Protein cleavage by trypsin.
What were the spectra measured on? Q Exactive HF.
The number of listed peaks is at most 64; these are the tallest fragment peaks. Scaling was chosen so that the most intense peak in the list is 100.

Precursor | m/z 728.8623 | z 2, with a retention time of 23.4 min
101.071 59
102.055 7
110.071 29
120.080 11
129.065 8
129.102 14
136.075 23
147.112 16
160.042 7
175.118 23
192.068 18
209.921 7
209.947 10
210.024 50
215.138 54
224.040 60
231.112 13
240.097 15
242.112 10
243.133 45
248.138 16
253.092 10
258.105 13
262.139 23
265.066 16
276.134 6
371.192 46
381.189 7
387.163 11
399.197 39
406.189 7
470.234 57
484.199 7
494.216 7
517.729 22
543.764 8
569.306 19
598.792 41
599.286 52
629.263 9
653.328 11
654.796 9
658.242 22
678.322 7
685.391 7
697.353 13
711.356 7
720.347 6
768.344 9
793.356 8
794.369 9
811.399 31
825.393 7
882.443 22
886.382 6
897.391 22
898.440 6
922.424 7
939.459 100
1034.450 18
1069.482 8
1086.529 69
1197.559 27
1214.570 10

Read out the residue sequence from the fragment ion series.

Precursor neutral mass is 1455.710 Da (m/z 728.8623, charge state 2+).

With water plus a proton (19.018) as the starting point, the y ladder from the C-terminus reads:
y1 147.112: +128.094 = K
y2 262.139: +115.027 = D
y3 399.197: +137.058 = H
y4 470.234: +71.037 = A
y5 569.306: +99.072 = V
y6 697.353: +128.047 = Q
y7 811.399: +114.046 = N
y8 882.443: +71.044 = A
y9 939.459: +57.016 = G
y10 1086.529: +147.070 = F
y11 1214.570: +128.041 = Q
Delta mass, final y ion to intact peptide (MH+): 242.15 = a gap (could be K + N, in either order)

Series: b; read from: N-terminus; start: a proton (1.007):
b2 243.133: +242.126 = a gap (could be E + L/I, or K + N, in either order)
b3 371.192: +128.059 = Q

Reading, N- to C-terminus: [242.126]QFGANQVAHDK (unresolved stretches are given as masses).

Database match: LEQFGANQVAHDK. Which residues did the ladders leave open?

Gap 242.126 -> LE (242.127)
Its calculated mass is 1455.711 Da, and the precursor gives 1455.710.

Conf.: secure
Matched peaks:
m/z 101.071: Q immonium
m/z 102.055: E immonium
m/z 110.071: H immonium
m/z 120.080: F immonium
m/z 129.065: internal GA
m/z 129.102: y1-18
m/z 147.112: y1
m/z 215.138: a2
m/z 240.097: internal EQ-18
m/z 243.133: b2
m/z 248.138: internal QF-28
m/z 253.092: internal HD
m/z 258.105: internal EQ
m/z 262.139: y2
m/z 276.134: internal QF
m/z 371.192: b3
m/z 381.189: y3-18
m/z 399.197: y3
m/z 470.234: y4
m/z 543.764: y10^2
m/z 569.306: y5
m/z 598.792: y11-18^2
m/z 599.286: y11-17^2
m/z 697.353: y6
m/z 720.347: precursor-17^2
m/z 794.369: y7-17
m/z 811.399: y7
m/z 882.443: y8
m/z 922.424: y9-17
m/z 939.459: y9
m/z 1086.529: y10
m/z 1197.559: y11-17
m/z 1214.570: y11